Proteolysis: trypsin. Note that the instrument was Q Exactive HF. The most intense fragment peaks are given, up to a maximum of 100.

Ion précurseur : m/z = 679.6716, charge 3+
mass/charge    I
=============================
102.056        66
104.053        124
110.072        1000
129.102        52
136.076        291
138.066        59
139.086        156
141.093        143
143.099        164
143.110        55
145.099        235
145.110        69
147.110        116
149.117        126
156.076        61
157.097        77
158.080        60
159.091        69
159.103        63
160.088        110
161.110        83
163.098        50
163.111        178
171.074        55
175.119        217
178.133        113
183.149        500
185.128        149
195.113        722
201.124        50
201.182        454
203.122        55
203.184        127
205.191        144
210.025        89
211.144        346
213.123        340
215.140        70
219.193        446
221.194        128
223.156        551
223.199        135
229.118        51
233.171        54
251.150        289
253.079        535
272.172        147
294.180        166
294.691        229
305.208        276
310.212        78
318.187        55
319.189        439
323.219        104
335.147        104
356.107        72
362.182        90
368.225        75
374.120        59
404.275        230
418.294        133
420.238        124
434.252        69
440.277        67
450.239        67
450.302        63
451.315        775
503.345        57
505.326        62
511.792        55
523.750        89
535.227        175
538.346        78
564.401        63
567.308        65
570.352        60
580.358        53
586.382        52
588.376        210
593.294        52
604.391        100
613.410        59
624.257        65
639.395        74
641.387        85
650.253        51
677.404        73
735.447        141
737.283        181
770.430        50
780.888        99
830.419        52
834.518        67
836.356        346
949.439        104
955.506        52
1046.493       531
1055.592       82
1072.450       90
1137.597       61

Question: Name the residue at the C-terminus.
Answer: Lysine, i.e. K.

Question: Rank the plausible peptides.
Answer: HIEEDLYDGMVFHK[+304.2054]
Confidence: confident

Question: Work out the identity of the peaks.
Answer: 102.056 (immonium E), 104.053 (immonium M), 110.072 (immonium H), 136.076 (immonium Y), 223.156 (a2), 251.150 (b2), 294.691 (y2(2+)), 356.107 (internal EED-H2O), 362.182 (b3-H2O), 368.225 (y3(2+)), 374.120 (internal EED), 451.315 (y1), 511.792 (y6(2+)), 588.376 (y2), 624.257 (b5), 735.447 (y3), 834.518 (y4), 1072.450 (b9), 1137.597 (y7)

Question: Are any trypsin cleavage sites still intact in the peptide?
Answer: Count: 0.

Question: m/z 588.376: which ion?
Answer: The signal at m/z 588.376 is annotated y2: the last 2 residues (HK), charge 1+.

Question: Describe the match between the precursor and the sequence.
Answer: Theory gives m/z 679.6733; the error is then -2.5 ppm.